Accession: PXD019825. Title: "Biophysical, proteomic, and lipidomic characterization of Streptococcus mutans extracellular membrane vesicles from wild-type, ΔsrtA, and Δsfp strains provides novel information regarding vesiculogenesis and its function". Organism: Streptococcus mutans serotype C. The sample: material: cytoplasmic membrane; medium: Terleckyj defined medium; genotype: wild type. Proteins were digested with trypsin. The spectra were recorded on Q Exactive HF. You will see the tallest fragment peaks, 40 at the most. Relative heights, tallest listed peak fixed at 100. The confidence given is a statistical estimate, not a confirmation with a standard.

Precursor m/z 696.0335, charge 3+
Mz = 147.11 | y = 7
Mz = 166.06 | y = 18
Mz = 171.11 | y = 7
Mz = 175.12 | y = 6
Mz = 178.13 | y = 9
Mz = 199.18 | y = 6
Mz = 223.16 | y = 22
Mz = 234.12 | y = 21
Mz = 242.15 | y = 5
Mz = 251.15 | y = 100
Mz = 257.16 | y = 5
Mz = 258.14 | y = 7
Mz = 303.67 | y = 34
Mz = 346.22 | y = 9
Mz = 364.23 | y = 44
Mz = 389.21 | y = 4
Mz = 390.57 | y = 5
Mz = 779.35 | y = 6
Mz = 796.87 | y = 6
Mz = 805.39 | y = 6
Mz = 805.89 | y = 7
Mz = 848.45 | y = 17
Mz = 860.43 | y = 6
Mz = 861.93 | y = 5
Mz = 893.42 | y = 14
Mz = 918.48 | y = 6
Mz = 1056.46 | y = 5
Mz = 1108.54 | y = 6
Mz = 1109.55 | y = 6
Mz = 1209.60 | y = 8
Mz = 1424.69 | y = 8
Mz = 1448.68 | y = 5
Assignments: 147.11 -> y1 +K, 389.21 -> y3 +NQ, 860.43 -> y6 +REW, 1108.54 -> y8 +TF, 1209.60 -> y9 +T, 1424.69 -> y11 +SQ, 805.39 -> y13++ +GQ, 861.93 -> y14++ +I, 918.48 -> y15++ +L, 251.15 -> b2 +LH, 364.23 -> b3 +L, 257.16 -> y2-H2O, 258.14 -> y2-NH3, 796.87 -> y13-NH3++, 346.22 -> b3-H2O, 223.16 -> a2, 171.11 -> int. IG, 805.89 -> y13++ iso1, 1109.55 -> y8 iso1
Proposed sequence: LHLIGQSQTTFREWNQK
Probability: 99%
Formula: C93H144N28O27
Calculated mass: 2085.0756 Da
Mass error: +1.5 ppm
Intensity explained: 64%
Backbone bonds with an ion: 9 of 16
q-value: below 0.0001
Source protein: Septation ring formation regulator EzrA (ezrA, Q8DTQ3)
Residues: 59-75
Precursor neutral mass: 2085.079 Da